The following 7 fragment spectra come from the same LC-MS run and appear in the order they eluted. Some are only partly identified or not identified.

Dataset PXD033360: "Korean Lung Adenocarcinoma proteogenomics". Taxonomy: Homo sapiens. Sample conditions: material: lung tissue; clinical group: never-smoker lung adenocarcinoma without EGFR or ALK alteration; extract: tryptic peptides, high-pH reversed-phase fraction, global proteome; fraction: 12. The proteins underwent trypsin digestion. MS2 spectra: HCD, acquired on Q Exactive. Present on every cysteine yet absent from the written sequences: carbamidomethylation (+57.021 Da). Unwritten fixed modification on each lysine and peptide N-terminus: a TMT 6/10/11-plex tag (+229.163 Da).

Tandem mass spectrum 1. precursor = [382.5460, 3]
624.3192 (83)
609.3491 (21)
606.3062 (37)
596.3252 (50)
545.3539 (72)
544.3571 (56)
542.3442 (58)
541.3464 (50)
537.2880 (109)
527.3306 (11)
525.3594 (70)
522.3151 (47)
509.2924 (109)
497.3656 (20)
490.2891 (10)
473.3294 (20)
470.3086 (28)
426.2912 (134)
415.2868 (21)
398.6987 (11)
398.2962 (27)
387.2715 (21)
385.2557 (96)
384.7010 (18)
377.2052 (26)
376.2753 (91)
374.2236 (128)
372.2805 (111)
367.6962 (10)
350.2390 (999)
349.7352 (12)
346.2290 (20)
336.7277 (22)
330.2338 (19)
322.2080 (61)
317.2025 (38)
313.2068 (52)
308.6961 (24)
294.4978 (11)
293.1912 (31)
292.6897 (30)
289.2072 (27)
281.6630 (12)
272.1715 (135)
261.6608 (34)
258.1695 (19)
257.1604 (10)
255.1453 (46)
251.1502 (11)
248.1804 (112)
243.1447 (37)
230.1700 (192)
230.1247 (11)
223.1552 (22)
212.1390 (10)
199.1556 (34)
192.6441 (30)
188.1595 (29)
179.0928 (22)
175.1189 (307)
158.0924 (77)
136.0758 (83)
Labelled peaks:
- 175.1189: y1 +R
- 272.1715: y2 +P
- 385.2557: y3 +L
- 522.3151: y4 +H
- 261.6608: y4²⁺
- 609.3491: y5 +S
- 317.2025: b1 +S
- 374.2236: b2 +G
- 537.2880: b3 +Y
- 624.3192: b4 +S
- 158.0924: y1-NH3
- 255.1453: y2-NH3
- 606.3062: b4-H2O
- 289.2072: a1
- 346.2290: a2
- 509.2924: a3
- 596.3252: a4
- 136.0758: imm Y
- 230.1700: whole tag
First choice: SGYSHLPR - confident
Calculated mass: 1144.6192 Da

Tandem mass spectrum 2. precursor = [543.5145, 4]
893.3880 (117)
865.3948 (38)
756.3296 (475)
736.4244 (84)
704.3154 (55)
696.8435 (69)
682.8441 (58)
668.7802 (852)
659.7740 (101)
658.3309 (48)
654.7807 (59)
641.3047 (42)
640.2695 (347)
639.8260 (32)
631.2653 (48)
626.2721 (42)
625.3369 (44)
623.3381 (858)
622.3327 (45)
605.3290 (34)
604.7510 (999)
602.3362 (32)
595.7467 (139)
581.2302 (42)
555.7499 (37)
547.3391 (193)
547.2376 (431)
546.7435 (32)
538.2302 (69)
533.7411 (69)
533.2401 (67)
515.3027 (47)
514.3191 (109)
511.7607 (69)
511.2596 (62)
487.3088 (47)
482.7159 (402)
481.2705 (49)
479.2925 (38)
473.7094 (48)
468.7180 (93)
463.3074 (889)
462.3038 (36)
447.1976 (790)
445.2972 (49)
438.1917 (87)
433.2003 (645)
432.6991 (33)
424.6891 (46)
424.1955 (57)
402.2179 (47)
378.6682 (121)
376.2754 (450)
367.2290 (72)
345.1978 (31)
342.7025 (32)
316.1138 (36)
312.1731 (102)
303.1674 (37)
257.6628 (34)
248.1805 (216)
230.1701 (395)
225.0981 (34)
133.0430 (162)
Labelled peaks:
- 376.2754: y1 +K
- 463.3074: y2 +S
- 623.3381: y3 +C
- 312.1731: y3²⁺
- 736.4244: y4 +I
- 639.8260: y10²⁺
- 367.2290: b1 +H
- 481.2705: b2 +N
- 641.3047: b3 +C
- 756.3296: b4 +D
- 378.6682: b4²⁺
- 893.3880: b5 +H
- 447.1976: b5²⁺
- 482.7159: b6²⁺ +A
- 547.2376: b7²⁺ +E
- 604.7510: b8²⁺ +D
- 640.2695: b9²⁺ +A
- 668.7802: b10²⁺ +G
- 445.2972: y2-H2O
- 605.3290: y3-H2O
- 303.1674: y3-H2O²⁺
- 438.1917: b5-H2O²⁺
- 473.7094: b6-H2O²⁺
- 538.2302: b7-H2O²⁺
- 595.7467: b8-H2O²⁺
- 631.2653: b9-H2O²⁺
- 659.7740: b10-H2O²⁺
- 865.3948: a5
- 316.1138: int AED
- 133.0430: imm C(cam)
- 230.1701: whole tag
First choice: HNCDHAEDAGVICSK - confident
Calculated mass: 2170.0301 Da

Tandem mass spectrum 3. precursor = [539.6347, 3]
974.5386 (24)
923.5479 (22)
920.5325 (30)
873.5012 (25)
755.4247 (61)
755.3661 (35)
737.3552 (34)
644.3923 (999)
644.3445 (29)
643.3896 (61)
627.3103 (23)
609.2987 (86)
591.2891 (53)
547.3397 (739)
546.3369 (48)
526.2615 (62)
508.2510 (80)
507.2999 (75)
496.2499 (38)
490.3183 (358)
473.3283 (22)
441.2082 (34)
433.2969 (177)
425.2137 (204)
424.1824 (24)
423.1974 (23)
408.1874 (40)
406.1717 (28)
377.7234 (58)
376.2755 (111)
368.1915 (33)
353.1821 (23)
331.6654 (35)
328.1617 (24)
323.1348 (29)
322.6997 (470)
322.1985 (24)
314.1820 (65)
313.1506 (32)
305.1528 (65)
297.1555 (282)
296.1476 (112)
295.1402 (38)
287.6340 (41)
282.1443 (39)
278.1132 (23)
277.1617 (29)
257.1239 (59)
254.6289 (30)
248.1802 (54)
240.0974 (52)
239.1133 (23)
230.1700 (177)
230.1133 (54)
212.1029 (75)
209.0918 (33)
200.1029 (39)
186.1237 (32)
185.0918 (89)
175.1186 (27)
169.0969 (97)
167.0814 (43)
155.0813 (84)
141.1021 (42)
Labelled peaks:
- 376.2755: y1 +K
- 433.2969: y2 +G
- 644.3923: b4
- 295.1402: int TNP-H2O
- 313.1506: int TNP
- 230.1700: whole tag
First choice: EIATNPEEAGK - leaning

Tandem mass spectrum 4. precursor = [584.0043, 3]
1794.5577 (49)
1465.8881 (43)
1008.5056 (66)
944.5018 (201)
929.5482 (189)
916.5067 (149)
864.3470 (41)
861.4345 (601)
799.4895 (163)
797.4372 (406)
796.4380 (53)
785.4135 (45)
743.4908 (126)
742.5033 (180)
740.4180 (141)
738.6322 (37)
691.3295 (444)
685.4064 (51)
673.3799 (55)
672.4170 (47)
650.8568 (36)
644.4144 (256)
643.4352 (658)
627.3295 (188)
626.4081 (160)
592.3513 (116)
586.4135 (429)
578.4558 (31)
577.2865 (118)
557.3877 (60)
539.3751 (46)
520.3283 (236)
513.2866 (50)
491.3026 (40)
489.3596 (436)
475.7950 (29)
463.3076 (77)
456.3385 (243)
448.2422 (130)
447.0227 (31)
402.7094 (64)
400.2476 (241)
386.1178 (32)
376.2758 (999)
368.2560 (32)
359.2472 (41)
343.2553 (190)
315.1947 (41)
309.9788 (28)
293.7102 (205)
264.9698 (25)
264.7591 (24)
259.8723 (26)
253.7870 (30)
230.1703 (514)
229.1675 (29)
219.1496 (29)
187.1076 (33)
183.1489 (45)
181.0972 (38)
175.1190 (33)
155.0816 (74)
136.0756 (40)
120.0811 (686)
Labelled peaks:
- 376.2758: y1 +K
- 489.3596: y2 +L
- 586.4135: y3 +P
- 293.7102: y3²⁺
- 643.4352: y4 +G
- 742.5033: y5 +V
- 448.2422: b2 +M(ox)A
- 577.2865: b3 +E
- 691.3295: b4 +N
- 861.4345: b6 +LG
- 1008.5056: b7 +F
- 359.2472: y1-NH3
- 626.4081: y4-NH3
- 513.2866: b3-CH4SO
- 627.3295: b4-CH4SO
- 740.4180: b5-CH4SO
- 797.4372: b6-CH4SO
- 944.5018: b7-CH4SO
- 155.0816: int GP
- 120.0811: imm F
- 230.1703: whole tag
First choice: M(ox)AENLGFVGPLK - confident
Calculated mass: 1748.9901 Da

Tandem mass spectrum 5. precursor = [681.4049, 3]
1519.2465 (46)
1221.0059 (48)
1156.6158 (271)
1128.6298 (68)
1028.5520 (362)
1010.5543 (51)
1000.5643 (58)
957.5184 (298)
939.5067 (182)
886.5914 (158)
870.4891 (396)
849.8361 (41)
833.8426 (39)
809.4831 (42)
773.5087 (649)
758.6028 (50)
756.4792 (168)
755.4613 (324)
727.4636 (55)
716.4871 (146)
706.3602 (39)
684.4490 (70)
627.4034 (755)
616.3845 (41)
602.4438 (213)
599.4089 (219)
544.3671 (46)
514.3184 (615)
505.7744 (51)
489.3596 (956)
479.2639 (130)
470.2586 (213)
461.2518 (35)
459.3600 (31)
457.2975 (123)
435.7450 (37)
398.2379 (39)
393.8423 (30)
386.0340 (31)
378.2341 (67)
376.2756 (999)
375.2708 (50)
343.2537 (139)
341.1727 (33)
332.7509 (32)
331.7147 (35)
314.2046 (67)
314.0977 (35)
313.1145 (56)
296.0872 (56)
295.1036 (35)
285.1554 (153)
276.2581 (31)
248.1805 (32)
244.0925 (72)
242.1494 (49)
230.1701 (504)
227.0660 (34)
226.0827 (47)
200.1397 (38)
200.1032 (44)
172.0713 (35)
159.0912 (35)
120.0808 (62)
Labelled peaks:
- 376.2756: y1 +K
- 489.3596: y2 +L
- 602.4438: y3 +L
- 716.4871: y4 +N
- 773.5087: y5 +G
- 886.5914: y6 +L
- 343.2537: b1 +L
- 457.2975: b2 +N
- 514.3184: b3 +G
- 627.4034: b4 +L
- 755.4613: b5 +Q
- 870.4891: b6 +D
- 957.5184: b7 +S
- 1028.5520: b8 +A
- 1156.6158: b9 +Q
- 756.4792: y5-NH3
- 939.5067: b7-H2O
- 1010.5543: b8-H2O
- 599.4089: a4
- 727.4636: a5
- 1000.5643: a8
- 172.0713: int NG
- 200.1032: int AQ
- 242.1494: int LQ
- 244.0925: int QD
- 285.1554: int NGL
- 398.2379: int LGNL
- 230.1701: whole tag
First choice: LNGLQDSAQLGNLLK - confident
Calculated mass: 2041.1937 Da

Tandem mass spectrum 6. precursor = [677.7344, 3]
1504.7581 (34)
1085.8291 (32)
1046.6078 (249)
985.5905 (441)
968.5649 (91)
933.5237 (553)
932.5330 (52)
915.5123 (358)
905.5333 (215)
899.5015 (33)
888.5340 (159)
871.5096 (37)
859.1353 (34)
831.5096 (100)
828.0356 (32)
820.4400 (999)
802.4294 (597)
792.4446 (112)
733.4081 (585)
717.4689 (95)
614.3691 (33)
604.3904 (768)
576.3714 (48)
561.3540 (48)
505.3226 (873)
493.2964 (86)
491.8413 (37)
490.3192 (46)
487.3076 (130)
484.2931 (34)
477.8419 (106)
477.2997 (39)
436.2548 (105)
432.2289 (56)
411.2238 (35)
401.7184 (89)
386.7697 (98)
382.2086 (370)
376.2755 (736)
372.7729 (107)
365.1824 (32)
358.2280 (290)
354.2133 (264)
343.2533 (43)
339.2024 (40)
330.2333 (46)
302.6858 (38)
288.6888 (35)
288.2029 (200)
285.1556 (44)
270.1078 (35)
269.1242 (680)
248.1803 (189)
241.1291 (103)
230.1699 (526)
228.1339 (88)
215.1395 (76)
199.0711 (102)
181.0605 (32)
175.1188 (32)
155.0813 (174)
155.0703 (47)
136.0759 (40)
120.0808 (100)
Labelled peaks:
- 376.2755: y1 +K
- 505.3226: y2 +E
- 604.3904: y3 +V
- 717.4689: y4 +L
- 831.5096: y5 +N
- 888.5340: y6 +G
- 985.5905: y7 +P
- 493.2964: y7²⁺
- 358.2280: b1 +Q
- 733.4081: b4 +FVE
- 820.4400: b5 +S
- 933.5237: b6 +L
- 1046.6078: b7 +L
- 487.3076: y2-H2O
- 871.5096: y6-NH3
- 436.2548: y6-NH3²⁺
- 968.5649: y7-NH3
- 484.2931: y7-H2O²⁺
- 802.4294: b5-H2O
- 915.5123: b6-H2O
- 330.2333: a1
- 477.2997: a2
- 576.3714: a3
- 792.4446: a5
- 905.5333: a6
- 155.0813: int PG
- 228.1339: int NL
- 269.1242: int PGN
- 285.1556: int GNL
- 382.2086: int LPGN
- 120.0808: imm F
- 230.1699: whole tag
First choice: QFVESLLPGNLVEK - confident
Calculated mass: 2030.1818 Da

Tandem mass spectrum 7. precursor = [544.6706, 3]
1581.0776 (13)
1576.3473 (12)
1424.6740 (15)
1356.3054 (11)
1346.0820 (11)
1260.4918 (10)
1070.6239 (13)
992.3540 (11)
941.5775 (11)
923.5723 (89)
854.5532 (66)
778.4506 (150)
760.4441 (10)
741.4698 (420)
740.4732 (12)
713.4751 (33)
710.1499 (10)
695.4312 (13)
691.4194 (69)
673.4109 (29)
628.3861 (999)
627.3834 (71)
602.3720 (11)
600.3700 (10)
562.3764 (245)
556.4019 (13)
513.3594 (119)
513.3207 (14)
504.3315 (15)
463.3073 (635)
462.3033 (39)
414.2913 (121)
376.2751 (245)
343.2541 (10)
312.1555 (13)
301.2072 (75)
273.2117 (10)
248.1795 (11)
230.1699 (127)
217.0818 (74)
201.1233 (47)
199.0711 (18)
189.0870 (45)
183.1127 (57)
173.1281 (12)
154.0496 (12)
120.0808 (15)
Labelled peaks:
- 376.2751: y1 +K
- 463.3073: y2 +S
- 562.3764: y3 +V
- 691.4194: y4 +E
- 778.4506: y5 +S
- 301.2072: b1 +A
- 414.2913: b2 +L
- 513.3594: b3 +V
- 628.3861: b4 +D
- 741.4698: b5 +I
- 854.5532: b6 +L
- 941.5775: b7 +S
- 1070.6239: b8 +E
- 673.4109: y4-H2O
- 760.4441: y5-H2O
- 923.5723: b7-H2O
- 273.2117: a1
- 713.4751: a5
- 173.1281: int LS-CO
- 183.1127: int LS-H2O
- 189.0870: int SE-CO
- 199.0711: int SE-H2O
- 201.1233: int LS
- 217.0818: int SE
- 230.1699: whole tag
First choice: ALVDILSEVSK - confident
Calculated mass: 1630.9911 Da